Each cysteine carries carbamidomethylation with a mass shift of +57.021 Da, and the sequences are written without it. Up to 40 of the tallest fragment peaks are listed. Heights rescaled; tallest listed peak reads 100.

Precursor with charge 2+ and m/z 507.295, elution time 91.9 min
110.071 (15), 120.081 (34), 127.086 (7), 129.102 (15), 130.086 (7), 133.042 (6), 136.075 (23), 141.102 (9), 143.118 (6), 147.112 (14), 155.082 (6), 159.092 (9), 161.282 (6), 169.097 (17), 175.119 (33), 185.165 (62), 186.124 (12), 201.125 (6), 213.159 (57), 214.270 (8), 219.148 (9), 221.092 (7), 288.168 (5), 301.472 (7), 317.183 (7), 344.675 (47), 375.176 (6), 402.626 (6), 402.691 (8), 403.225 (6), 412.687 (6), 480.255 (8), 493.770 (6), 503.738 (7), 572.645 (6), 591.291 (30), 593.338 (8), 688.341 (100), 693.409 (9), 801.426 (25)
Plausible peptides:
1. LVLPGMVER (0.80)
2. IVLPGMVER (0.15)
Mass alone cannot separate the I and L versions.
Precursor neutral mass: 1012.575 Da
Fragment ions (top candidate):
ion	m/z
internal-PG-CO	127.086
internal-PG	155.082
y1	175.119
a2	185.165
b2	213.159
y6++	344.675
y3	403.225
y5	591.291
y6	688.341
y7	801.426

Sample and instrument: Species of origin: Sus scrofa domesticus. The peptides result from digestion with trypsin. Instrument: Q Exactive HF; fragmentation: HCD.